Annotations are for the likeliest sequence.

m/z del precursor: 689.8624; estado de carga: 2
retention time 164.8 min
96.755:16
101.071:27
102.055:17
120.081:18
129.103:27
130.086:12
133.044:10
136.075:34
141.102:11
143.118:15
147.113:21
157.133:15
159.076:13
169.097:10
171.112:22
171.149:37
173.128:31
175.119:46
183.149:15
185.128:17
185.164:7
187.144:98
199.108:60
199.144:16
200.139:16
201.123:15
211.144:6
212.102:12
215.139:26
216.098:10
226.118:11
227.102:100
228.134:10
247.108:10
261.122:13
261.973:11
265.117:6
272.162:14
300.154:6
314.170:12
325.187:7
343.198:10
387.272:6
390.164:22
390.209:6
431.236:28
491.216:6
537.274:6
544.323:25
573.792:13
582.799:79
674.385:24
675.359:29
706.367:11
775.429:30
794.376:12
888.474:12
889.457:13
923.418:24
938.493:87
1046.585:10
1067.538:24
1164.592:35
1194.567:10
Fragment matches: 175.119 = y1+ | 387.272 = y3+ | 674.385 = y6+ | 775.429 = y7+ | 938.493 = y8+ | 1067.538 = y9+ | 1164.592 = y10+ | 582.799 = y10++ | 215.139 = b2+ | 573.792 = y10-H2O++ | 187.144 = a2+ | 300.154 = int AEV | 390.164 = int PEY | 491.216 = int PEYT | 102.055 = Imm-E | 136.075 = Imm-Y
Match: TLPEYTSAEVIR, 0.99
Theoretical neutral mass: 1377.7140 Da; Precursor mass error: -2.7 ppm; Intensity explained: 39%; Bond coverage: 7 of 11; Observed mass: 1377.710 Da; Residues whose order the peaks leave open: T1-L2, S7-E9, V10-I11

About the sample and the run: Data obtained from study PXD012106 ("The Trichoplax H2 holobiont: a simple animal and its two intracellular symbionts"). Sample: Trichoplax sp. H2. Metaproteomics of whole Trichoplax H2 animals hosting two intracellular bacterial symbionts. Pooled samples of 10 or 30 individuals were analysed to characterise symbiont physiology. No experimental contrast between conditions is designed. Conditions of this sample: material: whole animals. Cleavage enzyme: trypsin. The instrument in this experiment was Q Exactive; ions were fragmented by HCD.